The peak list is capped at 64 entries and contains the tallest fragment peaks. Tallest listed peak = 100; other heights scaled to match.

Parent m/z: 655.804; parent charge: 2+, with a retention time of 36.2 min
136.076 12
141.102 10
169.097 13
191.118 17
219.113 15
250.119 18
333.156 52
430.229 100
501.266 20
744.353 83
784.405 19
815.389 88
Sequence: FANYAGADAPADK (prob. 99%)
Formula: C58H83N15O20
Monoisotopic mass: 1309.5939 Da
Intensity explained: 92%
Protein match: Myosin-7 (Myh7, Q91Z83)
Protein positions: 621-633
Taxon: Mus musculus
Observed mass: 1309.593 Da
Specificity: one end was not made by the enzyme
Residues whose order the peaks leave open: F1-A2, G6-D8, P10-K13
Annotated peaks: 430.229 (y4), 815.389 (y9), 744.353 (y8), 333.156 (b3), 501.266 (y5), 191.118 (a2), 219.113 (b2), 169.097 (internal-AP), 136.076 (imm. Y), 141.102 (internal-AP-28)

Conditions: Sample: Mus musculus. The study examines homozygous knock-in mice carrying the myofibrillar myopathy-associated filamin C p.W2711X truncation to uncover mechanisms of sarcomeric lesion formation. Type I and type II fibers were laser-microdissected from soleus muscle of homozygous and wild-type mice and compared by label-free spectral-counting proteomics. Sample details: material: soleus muscle fiber sarcoplasm, laser-microdissected; extract: tryptic digest. The digesting enzyme was trypsin. The spectra were recorded on Q Exactive.